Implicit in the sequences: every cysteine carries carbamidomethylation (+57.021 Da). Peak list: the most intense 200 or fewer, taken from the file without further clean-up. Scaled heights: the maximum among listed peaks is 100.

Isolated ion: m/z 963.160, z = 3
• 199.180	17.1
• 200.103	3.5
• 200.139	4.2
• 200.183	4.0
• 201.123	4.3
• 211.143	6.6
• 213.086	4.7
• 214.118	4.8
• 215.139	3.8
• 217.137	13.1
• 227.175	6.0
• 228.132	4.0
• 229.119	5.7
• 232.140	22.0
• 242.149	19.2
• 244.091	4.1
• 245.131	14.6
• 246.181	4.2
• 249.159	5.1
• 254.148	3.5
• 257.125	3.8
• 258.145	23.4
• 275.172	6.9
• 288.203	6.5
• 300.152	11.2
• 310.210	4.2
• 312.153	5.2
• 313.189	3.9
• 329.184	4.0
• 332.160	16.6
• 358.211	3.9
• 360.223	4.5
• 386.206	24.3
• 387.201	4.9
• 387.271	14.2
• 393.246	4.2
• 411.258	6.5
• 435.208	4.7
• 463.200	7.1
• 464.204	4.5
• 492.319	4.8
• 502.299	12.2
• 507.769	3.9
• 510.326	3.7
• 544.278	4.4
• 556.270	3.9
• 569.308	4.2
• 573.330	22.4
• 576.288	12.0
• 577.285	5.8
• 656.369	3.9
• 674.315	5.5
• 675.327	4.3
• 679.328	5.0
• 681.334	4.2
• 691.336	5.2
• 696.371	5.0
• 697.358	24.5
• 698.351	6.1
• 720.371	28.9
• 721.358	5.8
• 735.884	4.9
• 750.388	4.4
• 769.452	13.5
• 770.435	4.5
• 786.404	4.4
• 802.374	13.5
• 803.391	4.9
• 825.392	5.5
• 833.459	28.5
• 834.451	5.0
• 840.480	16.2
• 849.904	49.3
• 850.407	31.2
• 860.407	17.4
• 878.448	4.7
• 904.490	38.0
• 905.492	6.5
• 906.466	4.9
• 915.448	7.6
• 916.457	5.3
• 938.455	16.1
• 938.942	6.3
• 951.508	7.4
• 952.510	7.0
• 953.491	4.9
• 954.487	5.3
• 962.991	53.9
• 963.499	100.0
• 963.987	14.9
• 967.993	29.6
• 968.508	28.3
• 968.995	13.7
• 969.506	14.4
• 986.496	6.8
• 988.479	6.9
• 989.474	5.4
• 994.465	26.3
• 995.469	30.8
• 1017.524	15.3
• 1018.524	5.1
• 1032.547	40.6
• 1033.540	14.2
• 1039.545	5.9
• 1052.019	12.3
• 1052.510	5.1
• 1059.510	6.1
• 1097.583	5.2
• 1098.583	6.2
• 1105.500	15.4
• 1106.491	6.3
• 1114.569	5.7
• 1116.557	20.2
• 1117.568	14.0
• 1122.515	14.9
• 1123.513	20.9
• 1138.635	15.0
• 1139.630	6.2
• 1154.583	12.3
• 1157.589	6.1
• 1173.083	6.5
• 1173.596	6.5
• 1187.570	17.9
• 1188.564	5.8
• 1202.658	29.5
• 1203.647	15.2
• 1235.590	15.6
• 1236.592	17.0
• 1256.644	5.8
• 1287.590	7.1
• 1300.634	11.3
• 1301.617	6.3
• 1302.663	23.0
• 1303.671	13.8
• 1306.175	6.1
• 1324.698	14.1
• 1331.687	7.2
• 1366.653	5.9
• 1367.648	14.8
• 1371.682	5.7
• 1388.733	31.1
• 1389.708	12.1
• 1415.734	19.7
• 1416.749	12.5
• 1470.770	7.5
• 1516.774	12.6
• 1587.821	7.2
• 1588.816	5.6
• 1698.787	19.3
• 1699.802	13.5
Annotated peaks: 288.203 [y2+ +LR], 387.271 [y3+ +V], 502.299 [y4+ +D], 573.330 [y5+ +A], 720.371 [y6+ +M[Oxidation]], 833.459 [y7+ +L], 904.490 [y8+ +A], 1032.547 [y9+ +Q], 1202.658 [y11+ +GL], 1331.687 [y12+ +E], 1388.733 [y13+ +G], 1516.774 [y14+ +Q], 1587.821 [y15+ +A], 258.145 [b3+ +SGL], 386.206 [b4+ +Q], 697.358 [b7+ +PDV], 860.407 [b8+ +Y], 1059.510 [b10+ +AQ], 1187.570 [b11+ +Q], 1300.634 [b12+ +L], 1371.682 [b13+ +A], 656.369 [y6-CH4SO+], 769.452 [y7-CH4SO+], 507.769 [y9-H2O++], 750.388 [y14-NH3++], 906.466 [y17-NH3++], 679.328 [b7-H2O+], 358.211 [a4+], 244.091 [int. GEG], 257.125 [int. AQG], 312.153 [int. PDV], 313.189 [int. QLA], 674.315 [int. PDVYAQ], 905.492 [y8+ M+1], 1188.564 [b11+ M+1], 1588.816 [y15+ M+1]
Ranked matches:
1) SGLQPDVYAQQLAQGEGLQALM[Oxidation]ADVLR, 0.99
Formula: C124H203N35O42S; Calculated mass: 2886.4546 Da; Bonds covered: 19 of 26

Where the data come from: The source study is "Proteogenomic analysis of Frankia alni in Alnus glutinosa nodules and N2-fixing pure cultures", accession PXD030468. Taxon: Frankia alni. Sample details: strain: ACN14a. The enzyme used for digestion was trypsin. What were the spectra measured on? Q Exactive HF.